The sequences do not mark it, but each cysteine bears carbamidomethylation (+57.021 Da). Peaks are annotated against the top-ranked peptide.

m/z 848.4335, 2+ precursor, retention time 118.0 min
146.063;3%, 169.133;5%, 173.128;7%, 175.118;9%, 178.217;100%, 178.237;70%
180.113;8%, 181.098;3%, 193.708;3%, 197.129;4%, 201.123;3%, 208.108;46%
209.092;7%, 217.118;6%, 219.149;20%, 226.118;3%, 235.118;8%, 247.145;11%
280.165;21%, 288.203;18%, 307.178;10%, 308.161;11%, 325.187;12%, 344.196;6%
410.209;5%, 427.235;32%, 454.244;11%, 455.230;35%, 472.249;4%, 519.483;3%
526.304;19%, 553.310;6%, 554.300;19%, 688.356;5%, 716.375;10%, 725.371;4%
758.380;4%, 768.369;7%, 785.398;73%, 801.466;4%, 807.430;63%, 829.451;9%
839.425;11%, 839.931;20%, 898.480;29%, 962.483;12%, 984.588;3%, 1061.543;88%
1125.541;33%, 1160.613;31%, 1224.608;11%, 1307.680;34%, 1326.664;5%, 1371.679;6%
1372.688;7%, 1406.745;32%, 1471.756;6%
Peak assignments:
- 175.118: y1 +R
- 288.203: y2 +L
- 962.483: y8
- 1125.541: y9 +Y
- 1224.608: y10 +V
- 1371.679: y11 +F
- 226.118: b2 +QP
- 325.187: b3 +V
- 472.249: b4 +F
- 785.398: y7-64
- 898.480: y8-64
- 1061.543: y9-64
- 1160.613: y10-64
- 1307.680: y11-64
- 1406.745: y12-64
- 208.108: b2-18
- 209.092: b2-17
- 307.178: b3-18
- 308.161: b3-17
- 454.244: b4-18
- 455.230: b4-17
- 553.310: b5-18
- 554.300: b5-17
- 716.375: b6-18
- 829.451: b7-18
- 839.425: parent-18(2+)
- 344.196: int PVF
- 410.209: int FVY
- 839.931: parent-18(2+) M+1
- 1372.688: y11 M+1
Best hit: QPVFVYIPMM[Oxidation]GELR - 60%; or QPVFVYIPM[Oxidation]MGELR - 40%

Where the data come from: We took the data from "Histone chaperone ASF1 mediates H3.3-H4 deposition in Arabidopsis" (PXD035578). The sample was prepared from Arabidopsis thaliana. Experimental condition: strain: Col-0; method: IP-MS, 140 min gradient, Orbitrap. The proteins had been digested by trypsin. Fragmentation = HCD.